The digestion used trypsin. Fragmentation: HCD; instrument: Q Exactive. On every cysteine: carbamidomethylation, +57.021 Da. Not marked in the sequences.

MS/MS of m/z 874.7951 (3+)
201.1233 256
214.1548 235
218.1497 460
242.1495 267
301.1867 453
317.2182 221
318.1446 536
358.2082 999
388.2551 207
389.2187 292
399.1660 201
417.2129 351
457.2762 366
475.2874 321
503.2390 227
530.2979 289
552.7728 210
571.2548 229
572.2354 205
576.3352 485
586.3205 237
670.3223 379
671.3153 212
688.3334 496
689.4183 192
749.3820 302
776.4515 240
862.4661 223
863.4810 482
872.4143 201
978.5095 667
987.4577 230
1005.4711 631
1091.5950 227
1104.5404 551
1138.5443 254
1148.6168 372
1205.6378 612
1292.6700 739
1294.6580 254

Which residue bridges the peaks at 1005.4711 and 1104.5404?
The step is 99.0693; valine (V) has residue mass 99.0684 and matches it.

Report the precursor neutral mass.
The value is 2621.363 Da, the product of (m/z − 1.00728) and 3.

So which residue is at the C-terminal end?
Lysine, symbol K.

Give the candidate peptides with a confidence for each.
QLMTDVPYGVLLSGGLDSSITSAVAK (confidence 99%)

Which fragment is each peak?
1292.6700 [y14], 978.5095 [y10], 1005.4711 [b9], 1205.6378 [y13], 1104.5404 [b10], 318.1446 [internal PYG], 688.3334 [b6], 576.3352 [y6], 863.4810 [y9], 218.1497 [y2], 670.3223 [b6-H2O], 1148.6168 [y12], 457.2762 [y5-H2O], 417.2129 [internal VPYG], 475.2874 [y5], 530.2979 [internal PYGVL], 242.1495 [b2], 201.1233 [y2-NH3], 776.4515 [y8], 214.1548 [a2], 987.4577 [b9-H2O], 571.2548 [b5-H2O], 1091.5950 [y11], 317.2182 [y3], 388.2551 [y4], 572.2354 [b5-NH3], 689.4183 [y7]

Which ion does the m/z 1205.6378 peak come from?
The peak at m/z 1205.6378 is assigned to y13, which represents the last 13 residues (GGLDSSITSAVAK), charge 1+.